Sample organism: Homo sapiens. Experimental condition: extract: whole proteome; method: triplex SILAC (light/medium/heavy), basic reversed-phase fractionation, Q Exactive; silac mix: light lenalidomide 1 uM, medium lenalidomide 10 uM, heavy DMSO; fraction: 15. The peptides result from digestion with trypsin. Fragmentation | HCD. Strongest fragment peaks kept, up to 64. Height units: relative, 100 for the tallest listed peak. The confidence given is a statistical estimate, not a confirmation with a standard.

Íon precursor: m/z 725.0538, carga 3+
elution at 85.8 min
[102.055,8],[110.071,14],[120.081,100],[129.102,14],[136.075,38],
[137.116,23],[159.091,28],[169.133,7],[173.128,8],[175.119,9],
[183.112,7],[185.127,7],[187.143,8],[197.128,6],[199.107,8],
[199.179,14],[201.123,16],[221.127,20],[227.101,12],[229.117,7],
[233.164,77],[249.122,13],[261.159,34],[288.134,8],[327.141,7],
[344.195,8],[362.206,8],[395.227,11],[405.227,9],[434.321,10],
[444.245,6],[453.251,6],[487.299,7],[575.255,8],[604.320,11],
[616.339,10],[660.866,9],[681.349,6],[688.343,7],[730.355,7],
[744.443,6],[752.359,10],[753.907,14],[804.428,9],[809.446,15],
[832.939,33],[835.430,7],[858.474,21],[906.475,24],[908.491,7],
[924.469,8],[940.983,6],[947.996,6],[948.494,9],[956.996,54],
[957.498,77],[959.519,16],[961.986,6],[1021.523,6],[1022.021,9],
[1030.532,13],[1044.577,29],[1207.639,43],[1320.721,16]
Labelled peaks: {"175.119": "y1+", "487.299": "y4+", "616.339": "y5+", "858.474": "y7+", "1044.577": "y9+", "1207.639": "y10+", "604.320": "y10++", "1320.721": "y11+", "660.866": "y11++", "753.907": "y12++", "804.428": "y13++", "832.939": "y14++", "906.475": "y15++", "956.996": "y16++", "1030.532": "y17++", "261.159": "b2+", "362.206": "b3+", "947.996": "y16-H2O++", "1021.523": "y17-H2O++", "1022.021": "y17-NH3++", "344.195": "b3-H2O+", "948.494": "b8-H2O+", "233.164": "a2+", "185.127": "int(LA)", "221.127": "int(FT-CO)", "249.122": "int(FT)", "288.134": "int(TW)", "102.055": "imm. E", "120.081": "imm. F", "136.075": "imm. Y", "159.091": "imm. W", "957.498": "y16++ M+1"}
Top hit: IFTFGTWIYSVNKEQLAR
Probability correct: 99%
Molecular formula: C103H153N25O27
Precursor error: +1.3 ppm
Explained intensity: 71%
Bond coverage: 13 of 17
Species: Homo sapiens
Observed mass: 2172.140 Da
Residues the ladder does not order: S10-V11, N12-K13, Q15-A17